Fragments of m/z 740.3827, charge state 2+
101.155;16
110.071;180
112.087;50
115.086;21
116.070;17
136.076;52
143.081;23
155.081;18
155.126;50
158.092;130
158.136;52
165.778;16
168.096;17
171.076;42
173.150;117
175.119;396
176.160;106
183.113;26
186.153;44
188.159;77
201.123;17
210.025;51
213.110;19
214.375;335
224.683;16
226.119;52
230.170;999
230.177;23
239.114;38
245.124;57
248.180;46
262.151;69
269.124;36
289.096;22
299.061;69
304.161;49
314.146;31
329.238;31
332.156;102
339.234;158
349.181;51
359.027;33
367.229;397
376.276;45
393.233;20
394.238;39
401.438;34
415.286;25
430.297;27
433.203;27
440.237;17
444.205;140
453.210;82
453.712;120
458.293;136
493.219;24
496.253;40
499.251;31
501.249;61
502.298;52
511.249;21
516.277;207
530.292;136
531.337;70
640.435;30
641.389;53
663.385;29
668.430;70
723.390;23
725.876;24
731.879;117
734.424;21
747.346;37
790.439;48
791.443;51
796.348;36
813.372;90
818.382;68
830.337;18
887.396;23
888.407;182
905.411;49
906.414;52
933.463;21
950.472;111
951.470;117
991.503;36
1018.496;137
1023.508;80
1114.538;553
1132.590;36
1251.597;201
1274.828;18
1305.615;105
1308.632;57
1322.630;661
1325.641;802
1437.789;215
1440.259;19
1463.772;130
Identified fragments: {"175.119": "y1", "262.151": "y2", "349.181": "y3", "790.439": "y8", "950.472": "y9", "367.229": "b1", "530.292": "b2", "747.346": "b4", "818.382": "b5", "905.411": "b6", "453.210": "b6 2+", "1018.496": "b7", "158.092": "y1-NH3", "245.124": "y2-NH3", "332.156": "y3-NH3", "887.396": "b6-H2O", "444.205": "b6-H2O 2+", "339.234": "a1", "502.298": "a2", "289.096": "internal C(cam)GA", "110.071": "imm(H)", "112.087": "imm(R-NH3)", "136.076": "imm(Y)", "230.170": "whole tag", "906.414": "b6 isotope", "951.470": "y9 isotope"}
Candidate: (tmt)-HYC(cam)GASLISSR
Estimated confidence: 99%
Modified residues: a TMT 6/10/11-plex tag on the N-terminus and carbamidomethylation on C3
Calculated monoisotopic mass: 1478.7503 Da
Error: +0.4 ppm
Matched intensity: 38%
Backbone bonds with an ion: 10 of 10
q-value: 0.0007
Protein: Transmembrane protease serine 11B (TMPRSS11B, Q86T26)
Location: 208-218
Taxon: Homo sapiens
Measured neutral mass: 1478.751 Da

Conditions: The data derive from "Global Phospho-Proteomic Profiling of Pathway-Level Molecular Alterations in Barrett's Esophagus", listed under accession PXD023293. In terms of species, the sample is from Homo sapiens. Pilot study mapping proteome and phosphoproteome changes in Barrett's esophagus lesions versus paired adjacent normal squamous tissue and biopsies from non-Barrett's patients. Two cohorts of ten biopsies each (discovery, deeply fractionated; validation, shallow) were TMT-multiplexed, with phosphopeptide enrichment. Conditions of this sample: material: esophageal biopsy; multiplexed: Barrett's esophagus, paired adjacent normal and non-Barrett's control biopsies. The peptides result from digestion with trypsin. The mass spectrometer was Q Exactive HF-X. Fragments with a clear isotope pattern were recalculated as singly charged ions.